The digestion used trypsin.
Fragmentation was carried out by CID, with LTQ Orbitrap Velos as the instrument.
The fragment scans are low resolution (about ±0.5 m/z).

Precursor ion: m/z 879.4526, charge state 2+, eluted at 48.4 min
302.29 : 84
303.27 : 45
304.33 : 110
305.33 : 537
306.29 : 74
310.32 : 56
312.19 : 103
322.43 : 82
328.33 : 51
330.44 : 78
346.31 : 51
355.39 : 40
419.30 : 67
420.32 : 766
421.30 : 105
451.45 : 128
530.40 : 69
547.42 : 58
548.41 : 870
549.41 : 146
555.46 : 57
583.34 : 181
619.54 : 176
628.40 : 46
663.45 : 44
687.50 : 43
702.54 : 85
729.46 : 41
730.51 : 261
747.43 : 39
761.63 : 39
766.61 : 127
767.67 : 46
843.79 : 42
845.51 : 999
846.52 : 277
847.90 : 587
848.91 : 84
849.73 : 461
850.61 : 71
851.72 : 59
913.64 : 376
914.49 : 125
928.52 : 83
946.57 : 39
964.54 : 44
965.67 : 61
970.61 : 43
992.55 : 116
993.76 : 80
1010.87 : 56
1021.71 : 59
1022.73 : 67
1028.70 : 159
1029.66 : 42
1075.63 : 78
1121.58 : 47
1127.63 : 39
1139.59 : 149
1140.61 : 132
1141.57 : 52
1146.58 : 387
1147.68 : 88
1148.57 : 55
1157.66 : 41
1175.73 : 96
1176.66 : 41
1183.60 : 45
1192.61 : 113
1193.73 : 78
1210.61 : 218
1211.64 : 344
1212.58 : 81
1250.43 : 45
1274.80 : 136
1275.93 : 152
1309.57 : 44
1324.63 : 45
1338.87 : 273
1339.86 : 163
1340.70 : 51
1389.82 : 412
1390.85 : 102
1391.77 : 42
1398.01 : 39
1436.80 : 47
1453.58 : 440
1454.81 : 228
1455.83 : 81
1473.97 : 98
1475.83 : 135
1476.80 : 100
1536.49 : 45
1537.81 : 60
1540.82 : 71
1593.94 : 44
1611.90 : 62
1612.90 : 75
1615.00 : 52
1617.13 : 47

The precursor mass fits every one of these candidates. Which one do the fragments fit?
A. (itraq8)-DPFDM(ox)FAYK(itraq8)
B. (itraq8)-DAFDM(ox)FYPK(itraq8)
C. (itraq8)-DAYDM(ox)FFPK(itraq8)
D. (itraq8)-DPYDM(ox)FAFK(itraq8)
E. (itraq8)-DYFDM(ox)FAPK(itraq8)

(itraq8)-DYFDM(ox)FAPK(itraq8), option E. Looking at matched b and y ions, we get 4 for A, 5 for B, 6 for C, 3 for D and 15 for E.

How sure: 0.99
Annotation: b1 (420.32) | b1 isotope (421.30) | y1 (451.45) | y2-H2O (530.40) | y2 (548.41) | y2 isotope (549.41) | a2 (555.46) | b2 (583.34) | y3 (619.54) | a3 (702.54) | b3 (730.51) | y4 (766.61) | y4 isotope (767.67) | b4 (845.51) | b4 isotope (846.52) | y5 (913.64) | y5 isotope (914.49) | a5 (964.54) | b5 (992.55) | y6 (1028.70) | y6 isotope (1029.66) | b6-H2O (1121.58) | b6 (1139.59) | b6 isotope (1140.61) | y7-H2O (1157.66) | y7 (1175.73) | y7 isotope (1176.66) | b7-H2O (1192.61) | b7-H2O isotope (1193.73) | b7 (1210.61) | y8 (1338.87) | y8 isotope (1339.86)